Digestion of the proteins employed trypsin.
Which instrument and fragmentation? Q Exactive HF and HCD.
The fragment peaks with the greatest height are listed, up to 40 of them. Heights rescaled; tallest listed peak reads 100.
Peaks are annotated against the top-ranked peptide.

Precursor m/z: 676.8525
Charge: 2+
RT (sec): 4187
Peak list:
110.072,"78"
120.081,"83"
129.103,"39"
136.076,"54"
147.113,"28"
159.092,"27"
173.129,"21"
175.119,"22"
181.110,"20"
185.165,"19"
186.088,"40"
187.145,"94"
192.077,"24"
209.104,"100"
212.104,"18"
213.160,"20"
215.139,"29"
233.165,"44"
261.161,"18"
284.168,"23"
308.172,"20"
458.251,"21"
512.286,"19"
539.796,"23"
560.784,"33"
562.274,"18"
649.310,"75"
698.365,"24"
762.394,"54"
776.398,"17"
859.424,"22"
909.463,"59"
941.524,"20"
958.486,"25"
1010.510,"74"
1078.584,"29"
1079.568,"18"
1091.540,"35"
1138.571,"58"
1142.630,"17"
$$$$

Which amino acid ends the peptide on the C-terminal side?
R (arginine).

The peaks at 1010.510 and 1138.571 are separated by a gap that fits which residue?
Subtraction gives 128.061, which matches the residue mass of glutamine (Q) (128.059).

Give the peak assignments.
187.145 (a_2), 120.081 (immonium F), 649.310 (y_5), 1010.510 (y_8), 909.463 (y_7), 1138.571 (y_9), 762.394 (y_6), 233.165 (internal-FL-28), 560.784 (y_9-18^2+), 215.139 (b_2), 175.119 (y_1), 562.274 (y_4), 261.161 (internal-FL)

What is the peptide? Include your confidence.
TIQTFLSC(cam)INR
Certainty: 0.99
Alternatives: -

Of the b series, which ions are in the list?
b2.